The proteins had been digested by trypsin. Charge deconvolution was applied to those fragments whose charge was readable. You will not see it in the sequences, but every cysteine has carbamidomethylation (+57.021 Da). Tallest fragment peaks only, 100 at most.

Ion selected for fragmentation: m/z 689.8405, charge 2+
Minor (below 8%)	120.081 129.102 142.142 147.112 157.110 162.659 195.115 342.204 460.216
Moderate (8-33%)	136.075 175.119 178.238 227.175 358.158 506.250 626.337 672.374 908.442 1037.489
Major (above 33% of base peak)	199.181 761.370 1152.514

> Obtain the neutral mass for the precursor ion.
It comes to 1377.666 Da, via (m/z − 1.00728) × 2.

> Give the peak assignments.
immonium F	120.081
y1-18	129.102
y1	147.112
a2	199.181
b2	227.175
b3	342.204
y4	506.250
y7	761.370
y8	908.442
y9	1037.489
y10	1152.514

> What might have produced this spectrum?
IIDEFPSATEEK
Confidence: 99%